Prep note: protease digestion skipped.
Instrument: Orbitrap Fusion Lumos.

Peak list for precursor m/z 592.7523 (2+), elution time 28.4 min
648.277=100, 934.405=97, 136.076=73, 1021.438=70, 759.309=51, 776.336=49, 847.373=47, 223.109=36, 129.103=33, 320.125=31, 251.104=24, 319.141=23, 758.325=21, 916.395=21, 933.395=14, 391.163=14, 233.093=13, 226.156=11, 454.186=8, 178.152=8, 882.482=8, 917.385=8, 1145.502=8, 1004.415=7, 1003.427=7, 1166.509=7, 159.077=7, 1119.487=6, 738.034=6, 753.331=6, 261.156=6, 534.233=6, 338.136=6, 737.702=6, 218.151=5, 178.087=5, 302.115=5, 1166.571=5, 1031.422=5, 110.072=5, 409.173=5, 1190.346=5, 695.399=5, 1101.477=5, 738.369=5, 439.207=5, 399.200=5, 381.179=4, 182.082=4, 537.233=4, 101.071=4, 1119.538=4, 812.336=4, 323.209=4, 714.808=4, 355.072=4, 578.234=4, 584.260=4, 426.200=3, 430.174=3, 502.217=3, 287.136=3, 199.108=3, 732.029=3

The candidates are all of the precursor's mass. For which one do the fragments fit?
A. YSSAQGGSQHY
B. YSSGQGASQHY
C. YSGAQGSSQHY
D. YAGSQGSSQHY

The answer is A.

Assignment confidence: 99%
Assigned peaks: 101.071 = immonium Q; 110.072 = immonium H; 136.076 = immonium Y; 159.077 = int(SA); 182.082 = y1; 223.109 = a2; 233.093 = b2-H2O; 251.104 = b2; 287.136 = int(SAQ); 319.141 = y2; 320.125 = b3-H2O; 338.136 = b3; 381.179 = a4; 391.163 = b4-H2O; 409.173 = b4; 430.174 = y3-NH3; 502.217 = b10++; 534.233 = y4; 537.233 = b5; 648.277 = y6; 758.325 = y7-H2O; 759.309 = y7-NH3; 776.336 = y7; 847.373 = y8; 916.395 = y9-H2O; 917.385 = y9-NH3; 934.405 = y9; 1003.427 = b10; 1004.415 = y10-NH3; 1021.438 = y10